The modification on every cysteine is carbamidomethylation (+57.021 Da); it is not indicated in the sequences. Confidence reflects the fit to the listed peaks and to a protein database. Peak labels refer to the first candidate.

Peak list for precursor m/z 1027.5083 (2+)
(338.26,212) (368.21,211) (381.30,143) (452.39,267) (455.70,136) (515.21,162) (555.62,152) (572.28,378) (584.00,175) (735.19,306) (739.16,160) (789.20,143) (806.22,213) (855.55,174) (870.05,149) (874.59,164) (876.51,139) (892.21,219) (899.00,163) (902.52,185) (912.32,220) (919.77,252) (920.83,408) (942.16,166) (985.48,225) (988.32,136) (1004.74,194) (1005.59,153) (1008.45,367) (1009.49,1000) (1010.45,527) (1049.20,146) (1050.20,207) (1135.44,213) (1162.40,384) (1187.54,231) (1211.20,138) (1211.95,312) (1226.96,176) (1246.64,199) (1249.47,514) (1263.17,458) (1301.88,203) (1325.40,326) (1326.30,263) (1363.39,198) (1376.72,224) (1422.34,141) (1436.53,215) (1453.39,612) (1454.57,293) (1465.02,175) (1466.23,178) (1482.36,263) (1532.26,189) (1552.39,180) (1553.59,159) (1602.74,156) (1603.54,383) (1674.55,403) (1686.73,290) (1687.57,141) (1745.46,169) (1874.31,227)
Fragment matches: {"y12": 1453.39, "y10": 1162.40, "y5": 572.28, "y11": 1325.40, "y6": 735.19, "y12 M+1": 1454.57, "b14": 1686.73, "y11 M+1": 1326.30, "b12": 1482.36, "b7": 892.21, "y12-NH3": 1436.53, "y7": 806.22, "y3": 368.21, "y13": 1552.39, "b5-NH3": 584.00, "y15++": 899.00, "y4": 515.21, "y9": 1049.20, "y7-NH3": 789.20, "b14 M+1": 1687.57, "b8-NH3": 988.32}
Peptide: QEMLVQYLQDAYGFSQK(+6.02), probability 99%
Calculated monoisotopic mass: 2052.9922 Da
Bonds covered: 11 of 16
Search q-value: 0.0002
Protein: Condensin complex subunit 1 (Ncapd2, Q8K2Z4)
Protein positions: 607-623
Residues the ladder does not order: Q1-E2, M3-L4, Q9-D10, S15-K17

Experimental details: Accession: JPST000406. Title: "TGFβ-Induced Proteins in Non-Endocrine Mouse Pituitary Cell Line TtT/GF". organism=Mus musculus. Conditions of this sample: strain: TtT/GF; material: cultured cells; silac mix: vehicle (light) and SB431542 TGFβ receptor I inhibitor (heavy); fraction: fraction 2. The digestion used trypsin. The experiment used LTQ Orbitrap as its mass spectrometer. Fragment m/z values are accurate only to about 0.5.